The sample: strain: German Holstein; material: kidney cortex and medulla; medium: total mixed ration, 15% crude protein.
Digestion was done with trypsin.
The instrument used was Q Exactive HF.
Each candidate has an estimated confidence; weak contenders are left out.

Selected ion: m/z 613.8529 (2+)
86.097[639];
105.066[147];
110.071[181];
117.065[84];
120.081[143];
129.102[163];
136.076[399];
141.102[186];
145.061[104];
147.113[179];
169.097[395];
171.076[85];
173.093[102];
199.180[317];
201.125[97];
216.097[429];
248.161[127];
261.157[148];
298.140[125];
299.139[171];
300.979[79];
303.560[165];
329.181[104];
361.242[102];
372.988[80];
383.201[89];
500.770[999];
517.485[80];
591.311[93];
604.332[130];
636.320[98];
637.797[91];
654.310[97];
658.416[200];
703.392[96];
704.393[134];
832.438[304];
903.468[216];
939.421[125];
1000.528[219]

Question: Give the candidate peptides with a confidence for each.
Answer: LLPAEVDAAVTK
ID confidence: high

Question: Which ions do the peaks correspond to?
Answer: 86.097 [L/I immonium], 129.102 [y1-H2O], 141.102 [PA-CO internal], 147.113 [y1], 169.097 [PA internal], 199.180 [a2], 201.125 [VT internal], 248.161 [y2], 298.140 [PAE internal], 500.770 [y10++], 604.332 [y6], 703.392 [y7], 832.438 [y8], 903.468 [y9], 1000.528 [y10]

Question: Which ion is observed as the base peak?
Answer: That's y10++ at m/z 500.770, in other words the last 10 residues (PAEVDAAVTK), charge 2+.

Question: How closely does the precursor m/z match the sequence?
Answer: Calculation gives m/z 613.8532, hence an error of -0.5 ppm.

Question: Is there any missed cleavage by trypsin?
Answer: There are none.

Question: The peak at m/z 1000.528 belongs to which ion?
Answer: m/z 1000.528 corresponds to y10, i.e. the last 10 residues (PAEVDAAVTK), charge 1+.